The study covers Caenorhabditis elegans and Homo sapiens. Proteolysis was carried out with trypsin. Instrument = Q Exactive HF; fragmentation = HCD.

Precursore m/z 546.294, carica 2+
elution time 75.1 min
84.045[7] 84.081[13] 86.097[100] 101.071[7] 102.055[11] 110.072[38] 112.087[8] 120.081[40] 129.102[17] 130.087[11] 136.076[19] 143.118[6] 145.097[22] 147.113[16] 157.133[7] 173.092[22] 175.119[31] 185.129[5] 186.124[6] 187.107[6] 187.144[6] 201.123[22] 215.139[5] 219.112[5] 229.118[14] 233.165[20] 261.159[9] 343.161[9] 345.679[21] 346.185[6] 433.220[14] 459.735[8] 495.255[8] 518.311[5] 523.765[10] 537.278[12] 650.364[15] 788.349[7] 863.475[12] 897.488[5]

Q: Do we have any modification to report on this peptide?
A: No reportable modification.

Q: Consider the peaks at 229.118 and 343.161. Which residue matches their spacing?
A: The distance between the peaks is 114.043, which fits the residue mass of asparagine (N), 114.043.

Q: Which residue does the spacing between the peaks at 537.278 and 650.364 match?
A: The gap amounts to 113.086; the matching residue is leucine or isoleucine (L/I) at residue mass 113.084.

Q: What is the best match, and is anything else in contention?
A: VENVLAQYR (fairly confident)

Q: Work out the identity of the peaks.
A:
ion	m/z
imm(E-H2O)	84.045
imm(L/I)	86.097
imm(Q)	101.071
imm(E)	102.055
imm(R-NH3)	112.087
imm(Y)	136.076
y1+	175.119
a2+	201.123
b2+	229.118
b3+	343.161
y4+	537.278
y5+	650.364
y7+	863.475

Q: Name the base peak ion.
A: The peak at m/z 86.097 is the ion imm(L/I), which here means the immonium ion of leucine or isoleucine.